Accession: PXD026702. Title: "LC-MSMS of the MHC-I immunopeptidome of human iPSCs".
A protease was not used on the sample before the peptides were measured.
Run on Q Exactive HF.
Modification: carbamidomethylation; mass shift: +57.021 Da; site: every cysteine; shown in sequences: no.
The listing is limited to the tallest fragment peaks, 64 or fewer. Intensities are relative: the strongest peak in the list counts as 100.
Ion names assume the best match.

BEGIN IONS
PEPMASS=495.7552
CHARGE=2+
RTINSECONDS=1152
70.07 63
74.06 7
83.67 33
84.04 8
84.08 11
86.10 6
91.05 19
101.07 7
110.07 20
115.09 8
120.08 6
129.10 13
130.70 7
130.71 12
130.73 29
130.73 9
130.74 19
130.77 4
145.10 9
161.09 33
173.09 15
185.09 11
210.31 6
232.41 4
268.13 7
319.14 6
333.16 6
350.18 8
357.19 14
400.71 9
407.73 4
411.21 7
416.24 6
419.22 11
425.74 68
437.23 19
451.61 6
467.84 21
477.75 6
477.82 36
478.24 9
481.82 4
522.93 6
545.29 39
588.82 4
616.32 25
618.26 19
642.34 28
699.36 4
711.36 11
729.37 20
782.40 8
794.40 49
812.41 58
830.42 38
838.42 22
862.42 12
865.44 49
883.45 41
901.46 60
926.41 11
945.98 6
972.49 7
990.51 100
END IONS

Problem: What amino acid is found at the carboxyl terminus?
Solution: A, alanine.

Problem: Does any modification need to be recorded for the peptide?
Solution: No, there is none to report.

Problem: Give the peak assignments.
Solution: y2 at 161.09; b3 at 416.24; b4 at 545.29; b5 at 642.34; b6 at 729.37; b7 at 830.42; b8 at 901.46; b6-H2O at 711.36; b7-H2O at 812.41; b8-H2O at 883.45; precursor at 990.51; Imm-P at 70.07; Imm-T at 74.06; Imm-E-H2O at 84.04; Imm-K-NH3 at 84.08

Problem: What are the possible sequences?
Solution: {"RKMEPSTAA": "secure, 99%"}

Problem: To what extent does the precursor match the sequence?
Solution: With a calculated m/z of 495.7555, the error comes to -0.6 ppm.

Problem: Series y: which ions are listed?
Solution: y2.